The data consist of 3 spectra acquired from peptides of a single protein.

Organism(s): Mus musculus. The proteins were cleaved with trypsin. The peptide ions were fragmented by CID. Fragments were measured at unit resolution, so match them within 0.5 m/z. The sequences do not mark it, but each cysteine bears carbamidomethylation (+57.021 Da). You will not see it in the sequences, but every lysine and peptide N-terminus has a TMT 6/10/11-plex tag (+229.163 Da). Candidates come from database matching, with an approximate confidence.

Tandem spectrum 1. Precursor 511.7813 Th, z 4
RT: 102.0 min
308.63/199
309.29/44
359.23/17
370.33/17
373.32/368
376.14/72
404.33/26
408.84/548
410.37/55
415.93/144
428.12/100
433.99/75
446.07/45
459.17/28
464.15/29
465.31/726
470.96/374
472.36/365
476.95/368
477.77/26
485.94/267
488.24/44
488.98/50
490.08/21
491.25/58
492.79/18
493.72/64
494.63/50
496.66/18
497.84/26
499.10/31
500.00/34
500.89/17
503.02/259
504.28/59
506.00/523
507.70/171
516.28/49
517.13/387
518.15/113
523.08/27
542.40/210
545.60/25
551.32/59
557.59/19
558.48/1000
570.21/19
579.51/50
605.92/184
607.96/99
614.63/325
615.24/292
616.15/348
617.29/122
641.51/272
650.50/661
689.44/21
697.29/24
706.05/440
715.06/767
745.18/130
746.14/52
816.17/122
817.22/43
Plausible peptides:
#1 TDAVEALTALNHYQIR [0.99]
Annotated peaks: 308.63 b4^2, 446.07 b2, 476.95 y12^3, 507.70 y8^2, 517.13 b3, 518.15 b3 M+1, 542.40 b9-H2O^2, 558.48 y9^2, 607.96 b10^2, 614.63 y10^2, 616.15 b4, 617.29 b4 M+1, 650.50 y11^2, 715.06 y12^2, 745.18 b5, 746.14 b5 M+1, 816.17 b6, 817.22 b6 M+1

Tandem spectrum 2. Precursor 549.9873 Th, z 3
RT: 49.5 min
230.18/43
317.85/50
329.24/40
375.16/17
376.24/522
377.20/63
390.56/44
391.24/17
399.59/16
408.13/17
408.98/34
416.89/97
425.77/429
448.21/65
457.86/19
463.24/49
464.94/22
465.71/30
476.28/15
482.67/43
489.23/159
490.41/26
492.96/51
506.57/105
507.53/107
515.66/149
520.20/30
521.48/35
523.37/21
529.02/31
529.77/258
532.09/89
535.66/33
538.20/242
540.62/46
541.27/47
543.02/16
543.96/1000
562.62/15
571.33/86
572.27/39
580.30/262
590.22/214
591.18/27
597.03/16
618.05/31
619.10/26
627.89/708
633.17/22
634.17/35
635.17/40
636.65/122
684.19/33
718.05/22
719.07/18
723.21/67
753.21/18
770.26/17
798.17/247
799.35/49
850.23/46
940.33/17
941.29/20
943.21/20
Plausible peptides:
#1 VPNGSNPYTLK [0.99]
Annotated peaks: 329.24 b1, 376.24 y1, 416.89 y5-H2O^2, 425.77 y5^2, 448.21 b7^2, 482.67 y6^2, 489.23 y2, 490.41 y2 M+1, 529.77 b8^2, 543.96 parent-H2O^3, 571.33 b9-H2O^2, 580.30 b9^2 or b4-NH3, 590.22 y3, 591.18 y3 M+1, 627.89 b10-H2O^2, 636.65 b10^2, 684.19 b5, 798.17 b6, 799.35 b6 M+1

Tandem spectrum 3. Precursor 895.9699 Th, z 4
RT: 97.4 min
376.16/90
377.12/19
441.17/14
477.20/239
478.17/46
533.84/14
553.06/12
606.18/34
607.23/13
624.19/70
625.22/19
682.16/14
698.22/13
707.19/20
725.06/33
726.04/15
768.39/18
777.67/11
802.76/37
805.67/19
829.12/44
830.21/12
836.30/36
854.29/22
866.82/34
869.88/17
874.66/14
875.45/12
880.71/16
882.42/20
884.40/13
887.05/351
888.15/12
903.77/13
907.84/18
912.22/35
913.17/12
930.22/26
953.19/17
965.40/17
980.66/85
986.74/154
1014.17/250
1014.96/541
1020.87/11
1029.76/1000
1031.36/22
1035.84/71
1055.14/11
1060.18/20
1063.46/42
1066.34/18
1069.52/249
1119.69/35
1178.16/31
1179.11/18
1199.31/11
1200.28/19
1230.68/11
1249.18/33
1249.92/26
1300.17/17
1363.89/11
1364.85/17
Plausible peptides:
#1 NIIQPPSCVLHYYNVPLCVTEETFTK [0.99]
Annotated peaks: 376.16 y1, 377.12 y1 M+1, 477.20 y2, 478.17 y2 M+1, 606.18 y3-H2O, 607.23 y3-H2O M+1, 624.19 y3, 625.22 y3 M+1, 707.19 y4-H2O, 836.30 y5-H2O, 854.29 y5, 1014.96 b15^2, 1119.69 b17^2, 1249.18 b19^2

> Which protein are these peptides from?
Heterogeneous nuclear ribonucleoprotein L-like (Hnrnpll, Q921F4).

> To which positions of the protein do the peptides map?
NIIQPPSCVLHYYNVPLCVTEETFTK (496-521), TDAVEALTALNHYQIR (556-571), VPNGSNPYTLK (572-582).

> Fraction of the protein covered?
53 of 591 residues (9%).